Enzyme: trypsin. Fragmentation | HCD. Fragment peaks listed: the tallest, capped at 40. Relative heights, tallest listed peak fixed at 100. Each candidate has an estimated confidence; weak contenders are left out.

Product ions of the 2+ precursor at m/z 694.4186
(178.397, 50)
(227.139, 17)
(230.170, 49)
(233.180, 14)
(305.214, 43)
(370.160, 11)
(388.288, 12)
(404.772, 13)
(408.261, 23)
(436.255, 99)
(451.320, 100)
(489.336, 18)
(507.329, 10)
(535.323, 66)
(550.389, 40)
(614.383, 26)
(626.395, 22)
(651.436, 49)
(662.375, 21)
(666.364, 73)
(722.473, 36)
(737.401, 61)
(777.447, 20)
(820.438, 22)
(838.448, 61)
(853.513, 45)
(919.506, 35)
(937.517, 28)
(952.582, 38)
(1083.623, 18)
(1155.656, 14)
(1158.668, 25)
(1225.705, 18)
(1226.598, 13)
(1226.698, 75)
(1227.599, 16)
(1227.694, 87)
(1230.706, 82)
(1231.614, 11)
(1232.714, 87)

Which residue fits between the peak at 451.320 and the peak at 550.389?
That is a gap of 99.069, so it matches valine (V) (residue mass 99.068).

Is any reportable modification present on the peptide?
Yes, as follows: a TMTpro tag on the N-terminus and a TMTpro tag on K7.

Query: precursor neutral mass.
Subtract 1.00728 from the m/z and multiply the result by 2: 1386.823 Da.

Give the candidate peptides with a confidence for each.
[TMTpro]-MVMATVK[TMTpro] (almost certain)

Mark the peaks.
[(451.320, "y1"), (550.389, "y2"), (651.436, "y3"), (722.473, "y4"), (853.513, "y5"), (952.582, "y6"), (436.255, "b1"), (535.323, "b2"), (666.364, "b3"), (737.401, "b4"), (838.448, "b5"), (937.517, "b6"), (820.438, "b5-H2O"), (919.506, "b6-H2O"), (408.261, "a1"), (507.329, "a2"), (305.214, "whole tag")]

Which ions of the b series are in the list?
b1, b2, b3, b4, b5 and b6.